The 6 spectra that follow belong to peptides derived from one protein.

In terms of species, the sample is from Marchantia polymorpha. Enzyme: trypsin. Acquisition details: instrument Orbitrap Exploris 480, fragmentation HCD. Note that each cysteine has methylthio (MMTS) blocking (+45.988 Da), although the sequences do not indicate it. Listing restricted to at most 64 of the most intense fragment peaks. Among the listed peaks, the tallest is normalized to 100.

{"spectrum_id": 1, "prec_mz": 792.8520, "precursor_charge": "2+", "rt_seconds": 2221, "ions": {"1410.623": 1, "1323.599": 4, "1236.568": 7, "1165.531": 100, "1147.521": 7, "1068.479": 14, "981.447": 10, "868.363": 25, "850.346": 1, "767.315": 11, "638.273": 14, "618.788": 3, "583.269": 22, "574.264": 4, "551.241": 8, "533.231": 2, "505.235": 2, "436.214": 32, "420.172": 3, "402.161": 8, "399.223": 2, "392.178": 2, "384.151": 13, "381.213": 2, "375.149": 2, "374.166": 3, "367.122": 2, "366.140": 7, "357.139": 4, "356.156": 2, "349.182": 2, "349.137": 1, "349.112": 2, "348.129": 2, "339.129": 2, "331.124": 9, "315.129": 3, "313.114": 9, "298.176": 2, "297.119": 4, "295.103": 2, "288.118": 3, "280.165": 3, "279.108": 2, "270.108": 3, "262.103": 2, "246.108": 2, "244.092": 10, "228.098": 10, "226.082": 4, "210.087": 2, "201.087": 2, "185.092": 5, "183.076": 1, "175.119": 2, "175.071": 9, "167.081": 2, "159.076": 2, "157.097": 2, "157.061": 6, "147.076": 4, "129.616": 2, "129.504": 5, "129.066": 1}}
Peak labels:
  175.119 y1 +R
  349.182 y3 +SS
  436.214 y4 +S
  551.241 y5 +N(deam)
  638.273 y6 +S
  767.315 y7 +E
  868.363 y8 +T
  981.447 y9 +L
  1068.479 y10 +S
  1165.531 y11 +P
  583.269 y11++
  1236.568 y12 +A
  618.788 y12++
  1323.599 y13 +S
  1410.623 y14 +S
  175.071 b2 +SS
  262.103 b3 +S
  349.137 b4 +S
  420.172 b5 +A
  533.231 y5-H2O
  850.346 y8-H2O
  1147.521 y11-H2O
  574.264 y11-H2O++
  157.061 b2-H2O
  244.092 b3-H2O
  331.124 b4-H2O
  402.161 b5-H2O
  147.076 a2
  392.178 a5
  157.097 int PS-CO
  159.076 int SA
  167.081 int PS-H2O
  185.092 int PS
  228.098 int SSA-H2O
  246.108 int SSA
  280.165 int PSL-H2O
  298.176 int PSL
  399.223 int PSLT
ID: SSSSAPSLTESN(deam)SSSR [99%]

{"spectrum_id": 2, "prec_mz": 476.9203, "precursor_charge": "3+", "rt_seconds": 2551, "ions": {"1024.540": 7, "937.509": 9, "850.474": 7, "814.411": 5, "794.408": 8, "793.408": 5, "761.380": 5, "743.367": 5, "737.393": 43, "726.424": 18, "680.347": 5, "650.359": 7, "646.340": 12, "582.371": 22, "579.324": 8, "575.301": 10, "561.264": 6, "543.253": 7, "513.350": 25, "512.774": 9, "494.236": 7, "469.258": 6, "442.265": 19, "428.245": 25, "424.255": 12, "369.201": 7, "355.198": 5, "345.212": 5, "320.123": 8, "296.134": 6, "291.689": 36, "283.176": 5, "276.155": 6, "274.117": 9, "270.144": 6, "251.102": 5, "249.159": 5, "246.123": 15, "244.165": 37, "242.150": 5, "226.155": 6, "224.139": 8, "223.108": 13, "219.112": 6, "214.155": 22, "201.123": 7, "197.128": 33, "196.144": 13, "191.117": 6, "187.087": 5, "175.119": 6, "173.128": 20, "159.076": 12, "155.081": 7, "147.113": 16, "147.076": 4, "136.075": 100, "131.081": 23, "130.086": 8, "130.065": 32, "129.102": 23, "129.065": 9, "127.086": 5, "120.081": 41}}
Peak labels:
  147.113 y1 +K
  244.165 y2 +P
  345.212 y3 +T
  442.265 y4 +P
  579.324 y5 +H
  650.359 y6 +A
  737.393 y7 +S
  369.201 y7++
  850.474 y8 +I
  937.509 y9 +S
  469.258 y9++
  1024.540 y10 +S
  512.774 y10++
  242.150 b2 +QL
  129.102 y1-H2O
  130.086 y1-NH3
  226.155 y2-H2O
  424.255 y4-H2O
  224.139 b2-H2O
  561.264 b5-H2O
  761.380 b7-H2O
  214.155 a2
  296.134 int SAH
  136.075 Y immonium
ID: QLYSSISAHPTPK [99%]

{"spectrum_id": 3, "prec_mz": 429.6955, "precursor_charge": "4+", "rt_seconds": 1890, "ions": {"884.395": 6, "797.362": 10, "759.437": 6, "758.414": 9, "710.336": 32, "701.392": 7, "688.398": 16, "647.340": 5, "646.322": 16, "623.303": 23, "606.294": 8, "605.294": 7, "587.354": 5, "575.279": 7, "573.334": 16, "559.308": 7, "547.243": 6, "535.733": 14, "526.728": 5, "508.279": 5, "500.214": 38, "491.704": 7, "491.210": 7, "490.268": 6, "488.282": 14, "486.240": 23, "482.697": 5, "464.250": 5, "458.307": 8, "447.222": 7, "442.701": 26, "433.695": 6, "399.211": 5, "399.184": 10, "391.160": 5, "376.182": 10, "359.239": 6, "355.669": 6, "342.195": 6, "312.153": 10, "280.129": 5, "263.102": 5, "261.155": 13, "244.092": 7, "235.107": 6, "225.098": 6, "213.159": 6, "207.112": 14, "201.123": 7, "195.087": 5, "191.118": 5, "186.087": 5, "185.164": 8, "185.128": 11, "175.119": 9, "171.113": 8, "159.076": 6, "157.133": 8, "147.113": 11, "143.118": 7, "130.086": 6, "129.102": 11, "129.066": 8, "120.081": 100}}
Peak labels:
  175.119 y1 +R
  399.211 y3 +HS
  486.240 y4 +S
  623.303 y5 +H
  312.153 y5++
  710.336 y6 +S
  355.669 y6++
  797.362 y7 +S
  399.184 y7++
  884.395 y8 +S
  442.701 y8++
  500.214 y9++ +N(deam)
  535.733 y10++ +A
  185.128 b2 +LA
  447.222 b4 +FD
  575.279 b5 +Q
  646.322 b6 +A
  605.294 y5-H2O
  433.695 y8-H2O++
  491.210 y9-H2O++
  491.704 y9-NH3++
  526.728 y10-H2O++
  157.133 a2
  225.098 int SH
  235.107 int FD-CO
  244.092 int DQ
  263.102 int FD
  391.160 int FDQ
  120.081 F immonium
ID: LAFDQAAN(deam)SSSHSHSR [90%]

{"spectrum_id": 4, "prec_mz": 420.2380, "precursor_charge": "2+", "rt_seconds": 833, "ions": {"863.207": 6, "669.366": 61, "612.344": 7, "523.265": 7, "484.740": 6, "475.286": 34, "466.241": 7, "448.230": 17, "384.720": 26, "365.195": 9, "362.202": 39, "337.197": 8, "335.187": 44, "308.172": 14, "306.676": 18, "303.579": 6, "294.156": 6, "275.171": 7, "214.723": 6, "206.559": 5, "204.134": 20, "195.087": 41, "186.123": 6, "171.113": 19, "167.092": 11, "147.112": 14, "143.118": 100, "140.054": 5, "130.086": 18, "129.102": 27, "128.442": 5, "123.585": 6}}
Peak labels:
  147.112 y1 +K
  204.134 y2 +G
  275.171 y3 +A
  362.202 y4 +S
  475.286 y5 +I
  612.344 y6 +H
  306.676 y6++
  669.366 y7 +G
  335.187 y7++
  384.720 y8++ +V
  171.113 b2 +AV
  365.195 b4 +GH
  129.102 y1-H2O
  130.086 y1-NH3
  186.123 y2-H2O
  143.118 a2
  337.197 a4
  167.092 int GH-CO
  195.087 int GH
  294.156 int VGH
  308.172 int GHI
ID: AVGHISAGK [99%]

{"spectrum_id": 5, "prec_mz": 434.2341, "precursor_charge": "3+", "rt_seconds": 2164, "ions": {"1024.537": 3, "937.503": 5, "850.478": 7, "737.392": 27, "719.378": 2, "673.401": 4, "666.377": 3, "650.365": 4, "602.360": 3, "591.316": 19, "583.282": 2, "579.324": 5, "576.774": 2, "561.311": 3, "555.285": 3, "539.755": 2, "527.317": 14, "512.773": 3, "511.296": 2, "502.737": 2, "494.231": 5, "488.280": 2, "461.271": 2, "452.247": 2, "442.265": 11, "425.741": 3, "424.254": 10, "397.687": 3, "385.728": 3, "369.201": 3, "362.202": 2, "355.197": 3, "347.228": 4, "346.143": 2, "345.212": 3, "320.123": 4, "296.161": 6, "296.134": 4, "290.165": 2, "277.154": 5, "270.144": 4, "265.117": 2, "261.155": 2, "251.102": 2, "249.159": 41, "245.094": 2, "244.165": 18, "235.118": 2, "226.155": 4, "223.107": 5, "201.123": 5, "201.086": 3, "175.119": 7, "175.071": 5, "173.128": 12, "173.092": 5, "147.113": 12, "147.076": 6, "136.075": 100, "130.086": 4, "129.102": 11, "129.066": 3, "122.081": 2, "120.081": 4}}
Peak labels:
  147.113 y1 +K
  244.165 y2 +P
  345.212 y3 +T
  442.265 y4 +P
  579.324 y5 +H
  290.165 y5++
  650.365 y6 +A
  737.392 y7 +S
  369.201 y7++
  850.478 y8 +I
  425.741 y8++
  937.503 y9 +S
  1024.537 y10 +S
  512.773 y10++
  277.154 b2 +LY
  129.102 y1-H2O
  130.086 y1-NH3
  226.155 y2-H2O
  424.254 y4-H2O
  561.311 y5-H2O
  719.378 y7-H2O
  249.159 a2
  147.076 int SS-CO
  173.128 int SI-CO
  175.071 int SS
  201.123 int SI
  223.107 int YS-CO
  235.118 int HP
  251.102 int YS
  296.134 int SAH
  296.161 int PTP
  136.075 Y immonium
ID: LYSSISAHPTPK [99%]

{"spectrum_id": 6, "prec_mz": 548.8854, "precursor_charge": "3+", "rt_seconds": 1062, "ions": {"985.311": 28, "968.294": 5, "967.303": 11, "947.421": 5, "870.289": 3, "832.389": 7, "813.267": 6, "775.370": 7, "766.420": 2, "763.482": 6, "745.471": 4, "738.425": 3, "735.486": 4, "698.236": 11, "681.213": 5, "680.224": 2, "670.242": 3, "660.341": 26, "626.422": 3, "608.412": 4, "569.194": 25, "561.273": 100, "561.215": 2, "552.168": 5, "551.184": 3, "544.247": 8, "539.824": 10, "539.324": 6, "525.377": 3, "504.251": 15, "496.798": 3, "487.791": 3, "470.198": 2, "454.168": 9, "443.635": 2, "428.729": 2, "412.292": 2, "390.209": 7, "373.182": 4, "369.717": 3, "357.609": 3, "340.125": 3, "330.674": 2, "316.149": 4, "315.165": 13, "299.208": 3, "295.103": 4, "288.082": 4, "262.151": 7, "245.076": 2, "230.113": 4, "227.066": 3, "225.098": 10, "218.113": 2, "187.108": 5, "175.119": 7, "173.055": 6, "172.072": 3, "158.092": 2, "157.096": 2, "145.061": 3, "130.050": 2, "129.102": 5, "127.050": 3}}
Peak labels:
  175.119 y1 +R
  262.151 y2 +S
  390.209 y3 +Q
  504.251 y4 +N
  561.273 y5 +G
  660.341 y6 +V
  330.674 y6++
  775.370 y7 +D
  832.389 y8 +G
  947.421 y9 +N(deam)
  225.098 b2 +HS
  340.125 b3 +D
  454.168 b4 +N
  569.194 b5 +D
  698.236 b6 +E
  813.267 b7 +N(deam)
  870.289 b8 +G
  985.311 b9 +D
  158.092 y1-NH3
  373.182 y3-NH3
  544.247 y5-NH3
  551.184 b5-H2O
  552.168 b5-NH3
  680.224 b6-H2O
  681.213 b6-NH3
  967.303 b9-H2O
  670.242 a6
  129.102 int VG-CO
  145.061 int N(deam)G-CO
  157.096 int VG
  172.072 int GN
  173.055 int N(deam)G
  227.066 int DE-H2O
  245.076 int DE
  288.082 int N(deam)GD
ID: HSDNDEN(deam)GDVGNQSR [99%]

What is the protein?
dynamin GTPase (AXG93_1838s1110, A0A176WGT2).

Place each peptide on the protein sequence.
AVGHISAGK (40-48), SSSSAPSLTESNSSSR (731-746), QLYSSISAHPTPK (807-819), LYSSISAHPTPK (808-819), LAFDQAANSSSHSHSR (885-900), HSDNDENGDVGNQSR (921-935).

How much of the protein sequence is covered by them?
7%, that is 69 of 955 residues.